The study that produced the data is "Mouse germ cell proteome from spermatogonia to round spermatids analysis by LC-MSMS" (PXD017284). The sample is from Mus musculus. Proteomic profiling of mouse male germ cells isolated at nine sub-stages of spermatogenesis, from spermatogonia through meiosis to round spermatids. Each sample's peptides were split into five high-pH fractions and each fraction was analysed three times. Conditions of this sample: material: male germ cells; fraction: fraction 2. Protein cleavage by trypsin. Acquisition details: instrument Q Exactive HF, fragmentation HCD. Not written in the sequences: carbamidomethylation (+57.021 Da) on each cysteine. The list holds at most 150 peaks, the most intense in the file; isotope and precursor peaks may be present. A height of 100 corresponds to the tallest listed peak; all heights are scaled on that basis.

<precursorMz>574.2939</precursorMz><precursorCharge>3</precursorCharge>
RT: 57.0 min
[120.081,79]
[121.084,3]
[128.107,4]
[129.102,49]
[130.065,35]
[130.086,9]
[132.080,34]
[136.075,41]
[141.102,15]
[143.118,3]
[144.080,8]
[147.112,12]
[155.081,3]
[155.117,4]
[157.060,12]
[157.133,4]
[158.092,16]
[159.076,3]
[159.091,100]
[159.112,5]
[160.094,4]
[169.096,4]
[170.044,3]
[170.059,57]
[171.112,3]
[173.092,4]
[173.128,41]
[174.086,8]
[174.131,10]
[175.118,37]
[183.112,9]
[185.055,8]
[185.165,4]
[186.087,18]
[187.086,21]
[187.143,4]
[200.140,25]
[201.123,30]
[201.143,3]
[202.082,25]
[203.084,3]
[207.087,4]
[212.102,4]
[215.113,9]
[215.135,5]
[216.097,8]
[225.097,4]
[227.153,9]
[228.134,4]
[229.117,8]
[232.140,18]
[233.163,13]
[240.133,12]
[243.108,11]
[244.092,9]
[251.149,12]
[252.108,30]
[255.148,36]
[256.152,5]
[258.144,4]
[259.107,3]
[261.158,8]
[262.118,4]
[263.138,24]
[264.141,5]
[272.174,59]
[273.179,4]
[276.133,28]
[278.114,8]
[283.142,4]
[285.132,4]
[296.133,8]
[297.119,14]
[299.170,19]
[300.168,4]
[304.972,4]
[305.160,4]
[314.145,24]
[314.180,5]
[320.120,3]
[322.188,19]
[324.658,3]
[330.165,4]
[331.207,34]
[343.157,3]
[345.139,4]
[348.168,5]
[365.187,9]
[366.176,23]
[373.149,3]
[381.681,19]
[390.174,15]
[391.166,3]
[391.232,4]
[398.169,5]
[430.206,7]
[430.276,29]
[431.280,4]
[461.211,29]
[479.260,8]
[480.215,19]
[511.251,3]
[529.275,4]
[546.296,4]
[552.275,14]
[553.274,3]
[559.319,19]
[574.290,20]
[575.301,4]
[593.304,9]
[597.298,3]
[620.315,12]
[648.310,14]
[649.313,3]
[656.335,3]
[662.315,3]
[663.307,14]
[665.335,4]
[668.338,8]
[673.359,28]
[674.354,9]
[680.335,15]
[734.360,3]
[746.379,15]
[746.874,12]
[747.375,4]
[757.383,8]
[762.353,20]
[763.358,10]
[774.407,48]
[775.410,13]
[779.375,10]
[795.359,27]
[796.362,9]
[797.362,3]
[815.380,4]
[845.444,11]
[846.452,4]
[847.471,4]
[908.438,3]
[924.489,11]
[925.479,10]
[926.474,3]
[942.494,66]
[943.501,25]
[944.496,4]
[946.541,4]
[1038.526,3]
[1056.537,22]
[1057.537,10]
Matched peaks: y1 175.118, y2 232.140, y3 331.207, y4 430.276, y5 559.319, y6 673.359, y7 774.407, y8 845.444, y9 942.494, y10 1056.537, y11 2+ 597.298, b2 300.168, b5 665.335, b6 779.375, y1-NH3 158.092, y2-NH3 215.113, y3-NH3 314.180, y6-NH3 656.335, y7-NH3 757.383, y9-H2O 924.489, y10-H2O 1038.526, b6-NH3 762.353, b6-NH3 2+ 381.681, b7-NH3 2+ 430.206, a2 272.174, prec 3+ 574.290, NEV internal 343.157, TNE internal 345.139, DIH internal 366.176, IDIH internal 479.260, DIHN internal 480.215, Imm-W 159.091, Imm-W isotope 160.094, a2 isotope 273.179, y4 isotope 431.280, b6-NH3 isotope 763.358, y7 isotope 775.410, y8 isotope 846.452, y9 isotope 943.501, y10 isotope 1057.537
Call: WIDIHNPATNEVVGR, confident
Calculated monoisotopic mass: 1719.8693 Da | Precursor error: -5.5 ppm | Intensity explained: 37% | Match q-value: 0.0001 | Source protein: Methylmalonate-semialdehyde/malonate-semialdehyde dehydrogenase [acylating], mitochondrial (Aldh6a1, Q9EQ20) | Protein positions: 56-70 | Species: Mus musculus | Measured neutral mass: 1719.860 Da | Order not fixed by the main ion series: W1-I2, D3-I4
Likely also present: KEHFWSIDQTEFR (3+, m/z 574.94): b2 258.144, y2 322.188, y4 552.275, y5 680.335, y6 795.359, b6 815.380, y7 908.438